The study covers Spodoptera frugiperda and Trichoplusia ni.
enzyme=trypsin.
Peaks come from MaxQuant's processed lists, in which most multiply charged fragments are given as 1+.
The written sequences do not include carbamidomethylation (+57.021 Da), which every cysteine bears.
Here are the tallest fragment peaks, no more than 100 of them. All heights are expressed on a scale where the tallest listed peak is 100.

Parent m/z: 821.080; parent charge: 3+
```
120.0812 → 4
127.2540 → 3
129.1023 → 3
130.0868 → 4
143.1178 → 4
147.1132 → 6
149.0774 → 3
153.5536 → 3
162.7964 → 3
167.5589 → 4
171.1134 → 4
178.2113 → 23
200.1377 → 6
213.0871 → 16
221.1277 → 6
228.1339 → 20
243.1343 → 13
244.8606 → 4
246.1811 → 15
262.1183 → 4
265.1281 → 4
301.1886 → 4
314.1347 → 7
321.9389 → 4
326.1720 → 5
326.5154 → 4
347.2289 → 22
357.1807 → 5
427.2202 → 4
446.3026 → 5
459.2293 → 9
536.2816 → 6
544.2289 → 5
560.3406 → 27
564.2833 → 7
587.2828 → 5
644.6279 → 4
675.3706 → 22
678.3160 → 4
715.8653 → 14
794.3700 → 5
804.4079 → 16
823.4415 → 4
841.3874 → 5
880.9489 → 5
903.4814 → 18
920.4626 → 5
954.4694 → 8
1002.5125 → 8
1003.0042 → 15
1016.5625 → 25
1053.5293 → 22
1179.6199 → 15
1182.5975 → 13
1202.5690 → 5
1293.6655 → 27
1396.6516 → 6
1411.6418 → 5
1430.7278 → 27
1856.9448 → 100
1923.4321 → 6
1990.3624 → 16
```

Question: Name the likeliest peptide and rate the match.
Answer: GGLETFPDTLHNYLVEN[Deamidated]NVTVK
Match confidence: 0.90
Next best: GGLETFPDTLHNYLVENN[Deamidated]VTVK (0.05)

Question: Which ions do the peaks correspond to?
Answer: 147.1132 y1, 246.1811 y2, 347.2289 y3, 446.3026 y4, 560.3406 y5, 675.3706 y6, 804.4079 y7, 903.4814 y8, 1016.5625 y9, 1179.6199 y10, 1293.6655 y11, 1430.7278 y12, 715.8653 y12 2+, 1856.9448 y16, 1002.5125 y17 2+, 228.1339 b3, 357.1807 b4, 129.1023 y1-H2O, 130.0868 y1-NH3, 920.4626 y16-NH3 2+, 587.2828 b6-H2O, 200.1377 a3, 143.1178 int GL-CO, 171.1134 int GL, 213.0871 int PD, 243.1343 int LE, 314.1347 int PDT, 427.2202 int PDTL, 678.3160 int PDTLHN, 120.0812 imm(F)

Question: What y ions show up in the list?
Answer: y1, y2, y3, y4, y5, y6, y7, y8, y9, y10, y11, y12, y16 and y17.

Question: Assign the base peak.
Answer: Peak at m/z 1856.9448, assigned y16: the last 16 residues (PDTLHNYLVENNVTVK), charge 1+.

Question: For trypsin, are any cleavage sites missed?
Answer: No missed sites.